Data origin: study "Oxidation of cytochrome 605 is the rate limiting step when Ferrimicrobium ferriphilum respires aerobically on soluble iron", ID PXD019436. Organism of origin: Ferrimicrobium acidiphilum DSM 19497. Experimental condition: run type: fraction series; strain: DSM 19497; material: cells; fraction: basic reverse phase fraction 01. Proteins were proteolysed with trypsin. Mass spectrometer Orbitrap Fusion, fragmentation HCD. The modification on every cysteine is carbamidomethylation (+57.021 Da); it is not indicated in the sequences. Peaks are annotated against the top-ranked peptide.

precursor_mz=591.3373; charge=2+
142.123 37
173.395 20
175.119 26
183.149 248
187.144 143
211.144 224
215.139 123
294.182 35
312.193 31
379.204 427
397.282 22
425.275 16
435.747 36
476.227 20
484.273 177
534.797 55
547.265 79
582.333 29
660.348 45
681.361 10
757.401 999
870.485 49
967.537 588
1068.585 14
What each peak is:
| m/z | ion |
|---|---|
| 175.12 | y1 +R |
| 476.23 | y3 +WD |
| 547.27 | y4 +A |
| 660.35 | y5 +I |
| 757.40 | y6 +P |
| 379.20 | y6++ |
| 870.49 | y7 +L |
| 435.75 | y7++ |
| 967.54 | y8 +P |
| 484.27 | y8++ |
| 1068.59 | y9 +T |
| 534.80 | y9++ |
| 215.14 | b2 +IT |
| 312.19 | b3 +P |
| 425.28 | b4 +L |
| 294.18 | b3-H2O |
| 187.14 | a2 |
| 397.28 | a4 |
| 582.33 | p-H2O++ |
| 183.15 | PL-CO internal |
| 211.14 | PL internal |
ID: ITPLPIAWDR
P(correct): 99%
Calculated mass: 1180.6604 Da | Precursor error: -0.3 ppm | Backbone bonds with an ion: 8 of 9 | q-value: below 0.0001